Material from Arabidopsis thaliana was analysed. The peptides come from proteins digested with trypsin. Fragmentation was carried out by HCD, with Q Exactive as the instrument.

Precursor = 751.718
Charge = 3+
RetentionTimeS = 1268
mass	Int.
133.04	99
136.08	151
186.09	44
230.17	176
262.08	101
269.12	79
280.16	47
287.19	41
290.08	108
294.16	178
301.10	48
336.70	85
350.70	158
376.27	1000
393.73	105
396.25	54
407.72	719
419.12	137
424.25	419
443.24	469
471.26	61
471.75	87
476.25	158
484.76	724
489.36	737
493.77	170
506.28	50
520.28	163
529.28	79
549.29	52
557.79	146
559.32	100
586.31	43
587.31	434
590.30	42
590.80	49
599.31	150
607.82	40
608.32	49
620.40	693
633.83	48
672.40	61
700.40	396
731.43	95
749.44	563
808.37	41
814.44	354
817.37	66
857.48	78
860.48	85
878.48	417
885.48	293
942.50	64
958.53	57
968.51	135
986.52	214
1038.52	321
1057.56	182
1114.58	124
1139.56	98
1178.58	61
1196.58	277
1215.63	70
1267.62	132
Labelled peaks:
376.27 → y1 +K[TMT6plex]
489.36 → y2 +I
620.40 → y3 +M
749.44 → y4 +E
878.48 → y5 +E
1038.52 → y6 +C[Carbamidomethyl]
1139.56 → y7 +T
1196.58 → y8 +G
1267.62 → y9 +A
287.19 → b1 +[TMT6plex]-G
424.25 → b2 +H
587.31 → b3 +Y
294.16 → b3²⁺
700.40 → b4 +L
350.70 → b4²⁺
814.44 → b5 +N
407.72 → b5²⁺
885.48 → b6 +A
443.24 → b6²⁺
986.52 → b7 +T
493.77 → b7²⁺
1057.56 → b8 +A
529.28 → b8²⁺
1114.58 → b9 +G
557.79 → b9²⁺
1215.63 → b10 +T
608.32 → b10²⁺
817.37 → b13²⁺ +C[Carbamidomethyl]EE
731.43 → y4-H2O
860.48 → y5-H2O
1178.58 → y8-H2O
968.51 → b7-H2O
484.76 → b7-H2O²⁺
520.28 → b8-H2O²⁺
549.29 → b9-NH3²⁺
599.31 → b10-H2O²⁺
808.37 → b13-H2O²⁺
396.25 → a2
559.32 → a3
672.40 → a4
857.48 → a6
958.53 → a7
186.09 → internal NA
262.08 → internal TC[Carbamidomethyl]
290.08 → internal C[Carbamidomethyl]E
419.12 → internal C[Carbamidomethyl]EE
133.04 → imm. C(cam)
136.08 → imm. Y
230.17 → tag ion
Proposed peptides:
- [TMT6plex]-GHYLNATAGTC[Carbamidomethyl]EEMIK[TMT6plex] - 0.50
- [TMT6plex]-GHYLNATAGTC[Carbamidomethyl]EEMLK[TMT6plex] - 0.50
Leucine and isoleucine cannot be told apart here.
Observed mass: 2252.132 Da